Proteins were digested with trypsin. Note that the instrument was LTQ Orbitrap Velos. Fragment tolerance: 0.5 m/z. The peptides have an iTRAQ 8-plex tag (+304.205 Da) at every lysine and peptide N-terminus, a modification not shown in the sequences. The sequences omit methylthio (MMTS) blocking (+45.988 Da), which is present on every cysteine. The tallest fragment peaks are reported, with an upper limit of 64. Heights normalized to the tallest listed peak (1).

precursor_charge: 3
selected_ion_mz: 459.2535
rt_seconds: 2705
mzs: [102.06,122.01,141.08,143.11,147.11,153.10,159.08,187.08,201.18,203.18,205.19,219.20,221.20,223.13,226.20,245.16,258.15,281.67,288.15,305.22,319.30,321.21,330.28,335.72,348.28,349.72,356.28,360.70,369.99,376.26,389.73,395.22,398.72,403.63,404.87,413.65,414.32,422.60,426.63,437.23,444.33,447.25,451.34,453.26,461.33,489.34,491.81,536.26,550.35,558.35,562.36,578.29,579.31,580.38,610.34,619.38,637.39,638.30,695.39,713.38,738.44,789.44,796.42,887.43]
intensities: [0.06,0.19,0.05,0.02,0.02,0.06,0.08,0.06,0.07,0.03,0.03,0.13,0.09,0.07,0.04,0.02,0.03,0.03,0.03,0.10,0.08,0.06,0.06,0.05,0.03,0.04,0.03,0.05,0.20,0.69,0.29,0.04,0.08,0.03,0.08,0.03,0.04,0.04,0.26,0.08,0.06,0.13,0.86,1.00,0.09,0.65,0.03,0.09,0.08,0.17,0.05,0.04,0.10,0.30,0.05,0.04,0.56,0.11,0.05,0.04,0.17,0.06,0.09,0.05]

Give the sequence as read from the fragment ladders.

The precursor m/z of 459.2535 at charge 3+ translates to a neutral mass of 1374.739 Da.

The y ions, taken from the C-terminus, build up from water plus a proton (19.018):
y1 451.34: +432.32 = K(+304.21)
y2 580.38: +129.04 = E
y3 637.39: +57.01 = G
y4 738.44: +101.05 = T
y5 887.43: +148.99 = C(+45.99)
Remainder from the last y ion to MH+: 488.32 = possibly A + L/I, or P + S, after taking off the terminal +304.21 (order not shown)

b fragments, read from the N-terminus, starting with one proton (1.007):
b1 376.26: +375.25 = A with the terminal +304.21
b2 489.34: +113.08 = L/I
b(n) 796.42: +307.08 = residues left unassigned
From the last b ion to the whole peptide (MH+ - H2O): 561.32 = possibly E + K(+304.21) (order not shown)

With a calculated mass of 1374.746 Da, ALCTGEK is the matched peptide. Telling L from I takes more than these masses.

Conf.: 0.99
Assignments: 226.20 = y1(2+); 319.30 = y3(2+); 348.28 = a1; 369.99 = y4(2+); 376.26 = b1; 389.73 = b5-H2O(2+); 398.72 = b5(2+); 444.33 = y5(2+); 451.34 = y1; 453.26 = precursor-H2O(3+); 461.33 = a2; 489.34 = b2; 562.36 = y2-H2O; 580.38 = y2; 610.34 = a3; 619.38 = y3-H2O; 637.39 = y3; 738.44 = y4; 796.42 = b5; 887.43 = y5